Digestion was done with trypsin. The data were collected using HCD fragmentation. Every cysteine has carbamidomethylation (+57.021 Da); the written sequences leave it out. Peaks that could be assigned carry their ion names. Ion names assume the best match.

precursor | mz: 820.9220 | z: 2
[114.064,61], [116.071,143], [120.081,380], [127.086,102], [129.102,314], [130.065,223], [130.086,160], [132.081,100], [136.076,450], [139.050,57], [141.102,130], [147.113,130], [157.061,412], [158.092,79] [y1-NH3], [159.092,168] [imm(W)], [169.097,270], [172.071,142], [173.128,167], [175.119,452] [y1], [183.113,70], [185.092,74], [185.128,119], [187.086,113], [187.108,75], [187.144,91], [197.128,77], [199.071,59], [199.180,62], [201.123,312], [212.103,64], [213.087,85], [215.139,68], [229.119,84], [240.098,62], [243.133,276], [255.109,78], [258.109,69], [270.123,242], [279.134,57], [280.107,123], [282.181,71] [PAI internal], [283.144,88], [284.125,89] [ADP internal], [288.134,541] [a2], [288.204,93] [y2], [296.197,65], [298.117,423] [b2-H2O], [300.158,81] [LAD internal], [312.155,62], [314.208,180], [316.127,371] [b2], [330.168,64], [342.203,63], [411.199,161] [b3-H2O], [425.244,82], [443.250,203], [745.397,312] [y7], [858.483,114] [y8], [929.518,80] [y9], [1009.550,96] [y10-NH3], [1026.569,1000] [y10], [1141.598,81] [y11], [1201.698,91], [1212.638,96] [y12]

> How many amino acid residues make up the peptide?
Residues: 15.

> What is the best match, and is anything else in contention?
EWLADPAIGNNATLR, very strong

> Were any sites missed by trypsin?
The peptide contains none.

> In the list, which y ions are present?
y1, y2, y7, y8, y9, y10, y11 and y12.

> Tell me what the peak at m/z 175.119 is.
m/z 175.119 represents y1, namely the last residue (R), charge 1+.